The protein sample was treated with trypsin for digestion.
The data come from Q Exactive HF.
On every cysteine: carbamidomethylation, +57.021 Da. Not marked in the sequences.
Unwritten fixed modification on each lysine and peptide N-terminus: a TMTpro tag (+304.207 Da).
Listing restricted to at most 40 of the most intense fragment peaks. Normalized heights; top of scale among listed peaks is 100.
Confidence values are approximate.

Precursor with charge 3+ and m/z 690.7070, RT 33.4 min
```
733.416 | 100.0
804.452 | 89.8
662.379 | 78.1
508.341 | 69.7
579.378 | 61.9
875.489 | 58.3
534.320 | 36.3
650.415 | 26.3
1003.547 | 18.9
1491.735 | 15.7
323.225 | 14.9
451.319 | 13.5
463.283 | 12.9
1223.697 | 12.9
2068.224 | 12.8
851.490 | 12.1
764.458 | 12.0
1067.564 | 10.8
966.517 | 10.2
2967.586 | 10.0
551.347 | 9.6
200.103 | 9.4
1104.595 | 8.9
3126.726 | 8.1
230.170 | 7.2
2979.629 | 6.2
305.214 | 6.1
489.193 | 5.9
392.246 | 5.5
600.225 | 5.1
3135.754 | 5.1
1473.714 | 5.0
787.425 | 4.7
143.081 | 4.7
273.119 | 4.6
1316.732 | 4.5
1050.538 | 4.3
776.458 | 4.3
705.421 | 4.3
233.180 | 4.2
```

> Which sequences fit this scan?
SAAQAAAQTN(deam)SNAAGK
Confidence: 0.99
Not ruled out: -

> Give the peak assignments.
internal-AA = 143.081, internal-AQ = 200.103, internal-SNA = 273.119, intact tag = 305.214, b1 = 392.246, y1 = 451.319, b2 = 463.283, y2 = 508.341, b3 = 534.320, y3 = 579.378, y4 = 650.415, b4 = 662.379, a5 = 705.421, b5 = 733.416, y5 = 764.458, a6 = 776.458, b6-NH3 = 787.425, b6 = 804.452, y6 = 851.490, b7 = 875.489, y7 = 966.517, b8 = 1003.547, y8-NH3 = 1050.538, y8 = 1067.564, b9 = 1104.595, b13-H2O = 1473.714, b13 = 1491.735

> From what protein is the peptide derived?
SERPINE1 mRNA-binding protein 1 (Serbp1, Q6AXS5), residues 53 to 68.

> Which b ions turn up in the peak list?
b1, b2, b3, b4, b5, b6, b7, b8, b9 and b13.

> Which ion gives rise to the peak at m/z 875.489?
At m/z 875.489 the ion is b7, which denotes the first 7 residues (SAAQAAA), charge 1+.

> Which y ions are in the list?
y1, y2, y3, y4, y5, y6, y7 and y8.